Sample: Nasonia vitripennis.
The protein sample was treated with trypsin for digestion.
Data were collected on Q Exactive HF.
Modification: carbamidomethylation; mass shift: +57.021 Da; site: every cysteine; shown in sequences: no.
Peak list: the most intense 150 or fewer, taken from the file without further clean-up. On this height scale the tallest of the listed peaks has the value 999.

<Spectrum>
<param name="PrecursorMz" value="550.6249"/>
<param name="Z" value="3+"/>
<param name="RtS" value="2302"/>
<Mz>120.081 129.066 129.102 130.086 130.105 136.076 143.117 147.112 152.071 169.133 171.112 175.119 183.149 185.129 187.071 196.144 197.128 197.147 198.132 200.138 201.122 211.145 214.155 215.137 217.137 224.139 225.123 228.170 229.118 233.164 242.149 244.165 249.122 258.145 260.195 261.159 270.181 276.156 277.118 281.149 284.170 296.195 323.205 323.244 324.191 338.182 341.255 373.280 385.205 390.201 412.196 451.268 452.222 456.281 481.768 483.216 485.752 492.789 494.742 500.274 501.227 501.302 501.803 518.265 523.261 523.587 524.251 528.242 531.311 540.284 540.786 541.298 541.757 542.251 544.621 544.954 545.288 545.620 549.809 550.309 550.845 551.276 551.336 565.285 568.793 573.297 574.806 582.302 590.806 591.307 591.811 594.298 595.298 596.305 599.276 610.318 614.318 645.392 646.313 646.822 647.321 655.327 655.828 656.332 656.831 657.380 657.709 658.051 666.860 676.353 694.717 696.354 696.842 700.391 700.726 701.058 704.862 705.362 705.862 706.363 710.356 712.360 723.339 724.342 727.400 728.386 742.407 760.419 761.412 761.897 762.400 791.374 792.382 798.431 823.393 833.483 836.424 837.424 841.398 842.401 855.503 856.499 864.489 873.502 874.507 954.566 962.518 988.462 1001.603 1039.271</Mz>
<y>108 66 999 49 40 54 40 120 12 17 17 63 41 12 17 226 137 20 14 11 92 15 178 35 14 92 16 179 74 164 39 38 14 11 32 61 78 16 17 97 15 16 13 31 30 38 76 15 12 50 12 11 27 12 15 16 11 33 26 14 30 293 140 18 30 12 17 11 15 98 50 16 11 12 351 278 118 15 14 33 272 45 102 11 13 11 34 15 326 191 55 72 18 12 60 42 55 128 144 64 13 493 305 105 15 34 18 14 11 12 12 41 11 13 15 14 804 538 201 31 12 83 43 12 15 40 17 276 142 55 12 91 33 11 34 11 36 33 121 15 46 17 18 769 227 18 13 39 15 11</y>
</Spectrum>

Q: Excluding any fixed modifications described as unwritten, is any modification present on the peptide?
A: No, nothing to report.

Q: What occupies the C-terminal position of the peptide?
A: That is arginine (R).

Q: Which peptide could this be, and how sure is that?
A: QIVETSRLEAANYR
Posterior probability: 0.99

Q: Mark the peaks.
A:
  136.08 Imm-Y
  175.12 y1
  214.16 a2
  224.14 b2-H2O
  225.12 b2-NH3
  242.15 b2
  323.21 b3-H2O
  324.19 b3-NH3
  338.18 y2
  385.21 int LEAA
  452.22 y3
  523.26 y4
  540.28 y9^2
  540.79 y9^2+i
  544.62 p-H2O^3
  544.95 p-H2O^3+i
  545.29 p-H2O^3+2i
  545.62 p-H2O^3+3i
  590.81 y10^2
  591.31 y10^2+i
  591.81 y10^2+2i
  594.30 y5
  595.30 y5+i
  596.31 y5+2i
  655.33 y11^2
  655.83 y11^2+i
  656.33 y11^2+2i
  656.83 y11^2+3i
  696.35 y12-NH3^2
  704.86 y12^2
  705.36 y12^2+i
  705.86 y12^2+2i
  706.36 y12^2+3i
  723.34 y6
  724.34 y6+i
  836.42 y7
  837.42 y7+i
Probable second peptide in the scan: VKLDGSQLIK/2 at m/z 550.84, with y1 147.11, b2 228.17, y2 260.20, b3 341.26, y3 373.28, b4 456.28, y6 645.39, y7 760.42, y8 873.50, b9 954.57, y9 1001.60